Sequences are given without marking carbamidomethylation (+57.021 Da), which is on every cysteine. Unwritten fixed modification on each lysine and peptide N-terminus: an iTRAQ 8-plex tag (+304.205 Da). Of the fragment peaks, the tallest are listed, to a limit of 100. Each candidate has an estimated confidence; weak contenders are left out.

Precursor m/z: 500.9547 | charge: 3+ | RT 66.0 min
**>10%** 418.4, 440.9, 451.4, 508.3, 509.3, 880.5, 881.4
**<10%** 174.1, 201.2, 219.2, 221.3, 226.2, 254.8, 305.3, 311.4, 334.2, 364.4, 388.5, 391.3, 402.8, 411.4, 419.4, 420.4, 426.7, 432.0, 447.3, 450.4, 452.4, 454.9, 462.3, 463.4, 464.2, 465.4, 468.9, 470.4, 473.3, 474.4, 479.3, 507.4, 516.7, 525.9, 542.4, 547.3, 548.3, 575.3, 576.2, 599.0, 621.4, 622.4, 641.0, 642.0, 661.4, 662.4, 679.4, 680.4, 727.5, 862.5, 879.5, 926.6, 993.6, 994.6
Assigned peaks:
y1+ +K: 451.4
y2+ +G: 508.3
y2++: 254.8
y3+ +L: 621.4
y3++: 311.4
b4+: 880.5
b4++: 440.9
b5+ +L: 993.6
b4-H2O+: 862.5
a2+: 542.4
y1+ iso1: 452.4
y2+ iso1: 509.3
y3+ iso1: 622.4
b4+ iso1: 881.4
b5+ iso1: 994.6
Ranked matches:
1. QHM[Oxidation]YLGK 70%

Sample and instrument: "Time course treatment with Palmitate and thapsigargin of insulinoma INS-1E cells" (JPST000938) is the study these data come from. The sample originates from Rattus rattus. Sample details: material: INS-1E insulinoma cells; strain: INS-1E. For digestion, trypsin was used. Mass spectrometer: LTQ Orbitrap Velos. Fragmentation method: CID. Fragment tolerance: 0.5 m/z.